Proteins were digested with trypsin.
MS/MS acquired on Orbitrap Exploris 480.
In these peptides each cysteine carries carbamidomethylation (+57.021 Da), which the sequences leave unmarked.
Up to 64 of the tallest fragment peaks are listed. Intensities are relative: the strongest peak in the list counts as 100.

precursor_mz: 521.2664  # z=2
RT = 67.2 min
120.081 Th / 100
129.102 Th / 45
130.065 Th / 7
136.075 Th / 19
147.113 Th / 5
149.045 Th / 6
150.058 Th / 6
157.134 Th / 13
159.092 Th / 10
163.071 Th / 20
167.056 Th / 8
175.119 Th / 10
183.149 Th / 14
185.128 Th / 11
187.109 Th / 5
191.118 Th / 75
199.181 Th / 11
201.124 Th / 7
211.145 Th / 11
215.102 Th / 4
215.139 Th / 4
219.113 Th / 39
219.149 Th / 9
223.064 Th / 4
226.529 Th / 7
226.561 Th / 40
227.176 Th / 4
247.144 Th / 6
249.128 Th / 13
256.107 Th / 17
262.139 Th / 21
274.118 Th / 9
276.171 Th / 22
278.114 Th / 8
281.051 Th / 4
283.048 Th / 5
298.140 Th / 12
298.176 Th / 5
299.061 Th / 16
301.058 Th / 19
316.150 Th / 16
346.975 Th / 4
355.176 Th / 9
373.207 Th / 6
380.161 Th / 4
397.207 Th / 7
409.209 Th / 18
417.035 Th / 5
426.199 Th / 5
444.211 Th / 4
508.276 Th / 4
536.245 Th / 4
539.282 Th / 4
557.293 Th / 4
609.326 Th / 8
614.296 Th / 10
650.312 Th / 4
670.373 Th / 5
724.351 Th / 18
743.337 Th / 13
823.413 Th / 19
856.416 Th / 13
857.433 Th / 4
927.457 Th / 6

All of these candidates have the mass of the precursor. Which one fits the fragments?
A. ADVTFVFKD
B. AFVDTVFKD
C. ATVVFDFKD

Answer: B
For the b and y ions, the match counts are 3 for A, 7 for B and 2 for C.

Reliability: 0.99
Explained peaks: {"y2": 262.14, "y3": 409.21, "y4": 508.28, "y5": 609.33, "y6": 724.35, "y7": 823.41, "b2": 219.11, "a2": 191.12, "int VDT-H2O": 298.14, "int VDT": 316.15, "Imm-F": 120.08}